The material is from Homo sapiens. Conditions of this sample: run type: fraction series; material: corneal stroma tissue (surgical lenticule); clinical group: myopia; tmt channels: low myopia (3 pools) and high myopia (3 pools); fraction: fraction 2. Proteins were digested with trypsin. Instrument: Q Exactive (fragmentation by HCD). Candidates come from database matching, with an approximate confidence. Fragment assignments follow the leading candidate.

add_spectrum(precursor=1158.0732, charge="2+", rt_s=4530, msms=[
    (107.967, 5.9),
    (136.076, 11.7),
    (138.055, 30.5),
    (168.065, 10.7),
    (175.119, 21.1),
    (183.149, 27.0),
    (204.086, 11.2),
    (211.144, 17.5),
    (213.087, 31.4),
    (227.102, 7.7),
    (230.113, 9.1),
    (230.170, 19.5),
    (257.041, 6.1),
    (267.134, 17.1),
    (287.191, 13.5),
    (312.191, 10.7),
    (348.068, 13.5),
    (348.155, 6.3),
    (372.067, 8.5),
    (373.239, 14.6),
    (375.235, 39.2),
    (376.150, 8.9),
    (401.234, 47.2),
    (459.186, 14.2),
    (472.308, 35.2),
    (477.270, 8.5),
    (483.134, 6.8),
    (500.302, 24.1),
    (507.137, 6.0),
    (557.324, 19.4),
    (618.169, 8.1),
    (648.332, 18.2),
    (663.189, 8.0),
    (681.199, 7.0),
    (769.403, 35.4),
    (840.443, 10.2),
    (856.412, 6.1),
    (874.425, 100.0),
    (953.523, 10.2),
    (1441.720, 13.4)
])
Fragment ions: {"175.119": "y1 +R", "375.235": "y3 +LS", "648.332": "y6 +ASD", "874.425": "y8 +PE", "287.191": "b1 +[+229.1629]-G", "401.234": "b2 +N", "500.302": "b3 +V", "557.324": "b4 +G", "769.403": "b6 +PD", "840.443": "b7 +A", "953.523": "b8 +L", "1441.720": "b12", "856.412": "y8-H2O", "373.239": "a2", "472.308": "a3", "213.087": "int PD", "227.102": "int PE", "230.170": "whole tag"}
Suggested sequence: [+229.1629]-GNVGPDALIEMDPEASDLSR
Match confidence: very strong
Monoisotopic mass: 2314.1314 Da
Mass error: +0.2 ppm
Stretches of unproven order: P5-D6, I9-D12, P13-E14, A15-D17, L18-S19